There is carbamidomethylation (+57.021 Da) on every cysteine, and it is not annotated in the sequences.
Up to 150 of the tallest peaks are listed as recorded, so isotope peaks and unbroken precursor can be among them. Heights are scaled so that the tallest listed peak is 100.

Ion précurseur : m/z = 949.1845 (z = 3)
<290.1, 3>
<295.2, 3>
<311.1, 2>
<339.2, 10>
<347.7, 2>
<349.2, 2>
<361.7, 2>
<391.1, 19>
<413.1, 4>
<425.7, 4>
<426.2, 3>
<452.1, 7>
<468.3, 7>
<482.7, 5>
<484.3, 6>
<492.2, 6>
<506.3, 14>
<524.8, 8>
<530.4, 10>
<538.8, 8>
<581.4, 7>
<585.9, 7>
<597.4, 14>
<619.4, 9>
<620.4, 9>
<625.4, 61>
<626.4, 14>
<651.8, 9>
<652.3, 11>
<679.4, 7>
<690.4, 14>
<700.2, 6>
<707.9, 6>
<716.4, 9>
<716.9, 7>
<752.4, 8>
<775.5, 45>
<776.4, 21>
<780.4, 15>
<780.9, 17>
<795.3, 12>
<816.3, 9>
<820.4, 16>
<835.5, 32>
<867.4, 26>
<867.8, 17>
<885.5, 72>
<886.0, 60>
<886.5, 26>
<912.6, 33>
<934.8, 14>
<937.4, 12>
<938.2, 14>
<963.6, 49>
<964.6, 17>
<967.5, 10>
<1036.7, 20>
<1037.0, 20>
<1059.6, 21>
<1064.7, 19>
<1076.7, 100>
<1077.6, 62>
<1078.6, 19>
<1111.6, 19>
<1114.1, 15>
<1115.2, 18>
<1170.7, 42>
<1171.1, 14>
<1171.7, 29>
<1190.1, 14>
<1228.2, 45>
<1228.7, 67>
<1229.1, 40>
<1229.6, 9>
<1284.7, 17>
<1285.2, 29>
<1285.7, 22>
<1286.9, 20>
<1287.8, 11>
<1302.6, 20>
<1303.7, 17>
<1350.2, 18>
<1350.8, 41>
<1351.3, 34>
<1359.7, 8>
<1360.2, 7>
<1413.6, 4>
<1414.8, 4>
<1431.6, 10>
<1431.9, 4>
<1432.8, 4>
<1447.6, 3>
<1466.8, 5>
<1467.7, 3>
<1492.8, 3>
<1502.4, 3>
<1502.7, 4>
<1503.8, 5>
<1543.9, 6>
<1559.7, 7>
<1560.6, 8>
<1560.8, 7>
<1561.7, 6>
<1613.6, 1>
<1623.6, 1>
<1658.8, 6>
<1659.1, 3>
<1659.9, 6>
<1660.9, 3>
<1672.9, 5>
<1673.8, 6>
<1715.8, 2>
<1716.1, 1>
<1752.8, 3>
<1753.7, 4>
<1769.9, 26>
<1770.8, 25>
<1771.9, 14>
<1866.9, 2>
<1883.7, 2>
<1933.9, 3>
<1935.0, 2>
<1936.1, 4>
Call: LRGNALPIQLPIGAEDQFHGVIDLMK [99%]
PTMs: none
Chemical formula: C128H209N35O36S
Theoretical neutral mass: 2844.5320 Da
Species: Acidithiobacillus caldus
Measured neutral mass: 2844.532 Da
Fragment matches:
b10: 1076.7
y16++: 885.5
b10 isotope: 1077.6
b6: 625.4
b9: 963.6
b23++: 1228.2
y7: 775.5
b22++: 1170.7
y8: 912.6
b8: 835.5
y16: 1769.9
y16 isotope: 1770.8
y11-NH3: 1285.7
y9: 1059.6
y7 isotope: 776.4
y11: 1302.6
b20++: 1064.7
y20++: 1111.6
y3: 391.1
b25++: 1350.2
b9 isotope: 964.6
y11 isotope: 1303.7
b24++ or y11-H2O: 1284.7
b21++: 1114.1
y14++: 780.4
b6 isotope: 626.4
a6: 597.4
y4: 506.3
b18++: 967.5
y12: 1431.6
y5: 619.4
y12++: 716.4
y11++: 651.8
b10++: 538.8
y14 isotope: 1560.6
y14: 1559.7
b16: 1658.8
a5: 484.3
y15 isotope: 1673.8
b15: 1543.9
y15: 1672.9
y13: 1502.7

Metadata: Sample: Acidithiobacillus caldus. Part of a biomining project studying planktonic and mineral-attached (biofilm) cells of acidophilic bacteria during chalcopyrite bioleaching, alone or in combinations and inoculation orders. This dataset holds proteomes of planktonic Acidithiobacillus caldus cells. Protease used: trypsin. The mass spectrometer was LTQ Orbitrap Elite. MS2 resolution: low (0.5 m/z tolerance).